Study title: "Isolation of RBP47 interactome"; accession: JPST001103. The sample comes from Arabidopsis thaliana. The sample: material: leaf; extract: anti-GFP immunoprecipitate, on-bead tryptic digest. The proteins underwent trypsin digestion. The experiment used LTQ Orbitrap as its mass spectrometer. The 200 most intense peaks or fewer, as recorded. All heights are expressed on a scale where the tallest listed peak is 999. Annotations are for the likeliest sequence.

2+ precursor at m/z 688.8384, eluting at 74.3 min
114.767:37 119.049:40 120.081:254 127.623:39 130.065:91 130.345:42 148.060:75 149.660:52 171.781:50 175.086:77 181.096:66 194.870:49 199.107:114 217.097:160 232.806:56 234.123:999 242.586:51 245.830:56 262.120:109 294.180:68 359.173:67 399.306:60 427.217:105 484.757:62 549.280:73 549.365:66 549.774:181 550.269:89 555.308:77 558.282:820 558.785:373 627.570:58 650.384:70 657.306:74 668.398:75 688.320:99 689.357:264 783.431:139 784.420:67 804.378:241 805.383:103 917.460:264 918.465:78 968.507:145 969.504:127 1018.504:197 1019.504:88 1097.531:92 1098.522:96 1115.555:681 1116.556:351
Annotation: 148.060 (y1); 804.378 (y7); 917.460 (y8); 1018.504 (y9); 1115.555 (y10); 558.282 (y10^2+); 262.120 (b2); 359.173 (b3); 1097.531 (y10-18); 1098.522 (y10-17); 549.280 (y10-18^2+); 549.774 (y10-17^2+); 234.123 (a2); 181.096 (internal-PT-18); 199.107 (internal-PT); 427.217 (internal-PTID); 668.398 (internal-PTIDKL); 120.081 (F immonium); 558.785 (y10^2+ iso1); 805.383 (y7 iso1); 918.465 (y8 iso1); 1019.504 (y9 iso1); 1116.556 (y10 iso1)
Match: NFPTIDKLDGQE, 0.85; or something unlisted, 0.15
Mods: none
Formula: C60H93N15O22
Error: +0.2 ppm
Explained intensity: 71%
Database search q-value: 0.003
Protein: Ribulose bisphosphate carboxylase large chain (rbcL, O03042)
Location: 468-479
Peptide ends: one end was not made by the enzyme